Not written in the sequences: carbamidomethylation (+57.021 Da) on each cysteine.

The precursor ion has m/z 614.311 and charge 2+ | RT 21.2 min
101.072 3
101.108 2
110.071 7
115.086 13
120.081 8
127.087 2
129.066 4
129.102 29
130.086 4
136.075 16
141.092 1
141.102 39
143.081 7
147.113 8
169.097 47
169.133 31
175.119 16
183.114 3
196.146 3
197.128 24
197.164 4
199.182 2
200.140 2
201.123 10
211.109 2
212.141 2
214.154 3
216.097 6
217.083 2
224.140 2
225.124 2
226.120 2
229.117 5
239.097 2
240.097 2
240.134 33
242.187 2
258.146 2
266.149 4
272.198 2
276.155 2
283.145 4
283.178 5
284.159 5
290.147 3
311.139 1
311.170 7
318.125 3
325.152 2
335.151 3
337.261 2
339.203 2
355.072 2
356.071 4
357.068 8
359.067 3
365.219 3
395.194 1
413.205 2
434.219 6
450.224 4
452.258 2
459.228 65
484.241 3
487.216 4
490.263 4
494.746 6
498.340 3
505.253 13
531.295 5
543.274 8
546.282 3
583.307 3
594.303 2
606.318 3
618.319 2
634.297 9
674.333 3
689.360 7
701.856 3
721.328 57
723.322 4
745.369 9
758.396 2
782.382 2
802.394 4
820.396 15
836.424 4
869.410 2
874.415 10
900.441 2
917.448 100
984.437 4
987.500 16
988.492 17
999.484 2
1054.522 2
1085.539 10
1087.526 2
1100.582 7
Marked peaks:
ion	m/z
a2	115.09
internal-AP-CO	141.10
b2	143.08
internal-AP	169.10
internal-PV-CO	169.13
y1	175.12
internal-PV	197.13
a3	212.14
internal-SE	217.08
b3	240.13
internal-PAP	266.15
a4	283.18
internal-PVS	284.16
b4	311.17
y2-NH3	318.13
y2	335.15
internal-PAPV	365.22
internal-PVSE	413.21
y3	434.22
y8-H2O 2+	450.22
y8 2+	459.23
internal-PVSEA	484.24
y9 2+	494.75
y4	505.25
y10 2+	543.27
internal-PVSEAV	583.31
y5	634.30
y6	721.33
y7	820.40
y8	917.45
y9	988.49
y10	1085.54
Putative peptide: AAPAPVSEAVCR (confidence 0.99)
PTMs: only the fixed ones | Calculated mass: 1226.6078 Da | Explained intensity: 67% | Cleavages seen: 10 of 11 | Organism: Homo sapiens | Precursor neutral mass: 1226.607 Da | Residues the ladder does not order: none
Probably co-isolated: KLLEAQSHFR, charge 2, m/z 614.84; its peaks: b2 242.19, y5 674.33, y6 745.37, y7 874.42, y8 987.50, y9 1100.58

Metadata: Biological source: Homo sapiens. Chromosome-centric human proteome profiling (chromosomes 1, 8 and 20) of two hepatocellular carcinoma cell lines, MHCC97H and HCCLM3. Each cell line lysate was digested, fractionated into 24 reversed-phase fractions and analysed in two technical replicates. The sample: run type: fraction series; strain: MHCC97H; material: cells; health: hepatocellular carcinoma; method: Q Exactive, data-dependent LC-MS/MS. The fragments were produced by HCD.